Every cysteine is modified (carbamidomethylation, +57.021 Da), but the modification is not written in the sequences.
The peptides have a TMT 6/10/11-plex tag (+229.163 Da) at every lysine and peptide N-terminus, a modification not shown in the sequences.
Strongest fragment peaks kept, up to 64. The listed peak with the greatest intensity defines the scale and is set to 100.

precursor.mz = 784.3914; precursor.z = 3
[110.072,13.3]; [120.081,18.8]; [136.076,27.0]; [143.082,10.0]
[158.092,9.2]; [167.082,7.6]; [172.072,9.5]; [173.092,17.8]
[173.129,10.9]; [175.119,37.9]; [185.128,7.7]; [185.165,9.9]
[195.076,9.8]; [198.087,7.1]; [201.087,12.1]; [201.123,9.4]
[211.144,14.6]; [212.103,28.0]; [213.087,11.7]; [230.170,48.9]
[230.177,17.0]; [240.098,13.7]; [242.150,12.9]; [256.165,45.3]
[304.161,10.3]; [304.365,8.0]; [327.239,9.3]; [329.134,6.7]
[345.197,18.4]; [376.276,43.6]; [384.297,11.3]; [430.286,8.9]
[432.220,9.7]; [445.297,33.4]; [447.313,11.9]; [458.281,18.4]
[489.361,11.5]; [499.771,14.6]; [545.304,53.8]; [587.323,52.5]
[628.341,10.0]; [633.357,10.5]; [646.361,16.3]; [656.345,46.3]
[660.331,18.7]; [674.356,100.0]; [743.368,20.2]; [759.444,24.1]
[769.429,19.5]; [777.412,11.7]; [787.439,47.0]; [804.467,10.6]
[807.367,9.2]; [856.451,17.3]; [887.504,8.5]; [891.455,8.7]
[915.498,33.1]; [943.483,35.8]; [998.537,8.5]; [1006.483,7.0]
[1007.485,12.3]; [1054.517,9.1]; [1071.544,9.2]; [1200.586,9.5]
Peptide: DLESLQTAEQSLM(+15.99)DLQER
Assignment confidence: very high, 99%
Could also be: -
Mods: oxidation on M13
Error: -0.1 ppm
Protein: Stromal interaction molecule 2 (STIM2, Q9P246)
Residues: 251-268
Neutral mass: 2350.152 Da
Fragment annotation: 158.092 (y1-NH3), 173.092 (internal-TA), 173.129 (internal-SL-CO), 175.119 (y1), 201.087 (internal-AE), 201.123 (internal-SL), 230.170 (whole tag), 242.150 (internal-LQ), 304.161 (y2), 345.197 (b1), 430.286 (a2), 432.220 (y3), 458.281 (b2), 545.304 (y4), 587.323 (b3), 646.361 (a4), 656.345 (b4-H2O), 660.331 (y5), 674.356 (b4), 743.368 (y6-CH4SO), 759.444 (a5), 769.429 (b5-H2O), 787.439 (b5), 807.367 (y6), 856.451 (y7-CH4SO), 887.504 (a6), 915.498 (b6), 943.483 (y8-CH4SO), 998.537 (b7-H2O), 1007.485 (y8), 1071.544 (y9-CH4SO), 1200.586 (y10-CH4SO)

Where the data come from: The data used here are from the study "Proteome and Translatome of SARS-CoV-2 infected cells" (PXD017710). The sample analysed here came from Homo sapiens. Conditions of this sample: run type: fraction series; material: cells; fraction: 2. The peptides result from digestion with trypsin. Spectra from Q Exactive HF, fragmentation method HCD.